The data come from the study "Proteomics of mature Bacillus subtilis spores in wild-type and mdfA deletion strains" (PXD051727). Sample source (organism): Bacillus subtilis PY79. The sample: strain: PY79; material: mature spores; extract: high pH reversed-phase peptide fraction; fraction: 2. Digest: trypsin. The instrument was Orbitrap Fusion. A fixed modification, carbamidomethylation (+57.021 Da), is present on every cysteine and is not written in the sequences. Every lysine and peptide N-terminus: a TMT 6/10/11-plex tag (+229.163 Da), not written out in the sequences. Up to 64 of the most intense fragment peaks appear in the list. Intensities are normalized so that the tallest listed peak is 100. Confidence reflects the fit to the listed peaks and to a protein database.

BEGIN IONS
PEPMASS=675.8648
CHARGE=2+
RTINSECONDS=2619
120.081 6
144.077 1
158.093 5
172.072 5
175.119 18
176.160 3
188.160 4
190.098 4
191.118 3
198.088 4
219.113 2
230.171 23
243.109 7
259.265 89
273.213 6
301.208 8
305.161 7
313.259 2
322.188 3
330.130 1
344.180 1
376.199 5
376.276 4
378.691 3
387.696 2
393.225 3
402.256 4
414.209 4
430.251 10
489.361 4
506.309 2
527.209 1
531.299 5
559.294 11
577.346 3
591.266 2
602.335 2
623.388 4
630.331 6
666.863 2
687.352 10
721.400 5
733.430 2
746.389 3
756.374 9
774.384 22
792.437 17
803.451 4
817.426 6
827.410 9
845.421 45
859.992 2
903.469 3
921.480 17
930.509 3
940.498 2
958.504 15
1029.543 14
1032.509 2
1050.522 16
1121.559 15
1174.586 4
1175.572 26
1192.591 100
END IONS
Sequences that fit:
#1 AEEAGSAIAFR (prob. 0.99)
Modifications: only the fixed ones
Theoretical neutral mass: 1349.7142 Da
Mass error: +0.6 ppm
Matched intensity: 53%
Bond coverage: 10 of 10
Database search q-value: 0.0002
Order taken from the database: none
Assigned peaks:
immonium F 120.08
y(1)-NH3 158.09
y(1) 175.12
internal-AF-CO 191.12
internal-AF 219.11
cleaved tag 230.17
a(1) 273.21
b(1) 301.21
y(2)-NH3 305.16
y(2) 322.19
internal-EEA 330.13
y(3)-NH3 376.20
y(3) 393.23
a(2) 402.26
b(2) 430.25
y(4) 506.31
a(3) 531.30
b(3) 559.29
y(5) 577.35
a(4) 602.34
b(4) 630.33
precursor-H2O++ 666.86
b(5) 687.35
y(7) 721.40
a(6) 746.39
b(6)-H2O 756.37
b(6) 774.38
y(8) 792.44
a(7) 817.43
b(7)-H2O 827.41
b(7) 845.42
y(9)-H2O 903.47
y(9) 921.48
a(8) 930.51
b(8)-H2O 940.50
b(8) 958.50
b(9) 1029.54
y(10)-H2O 1032.51
y(10) 1050.52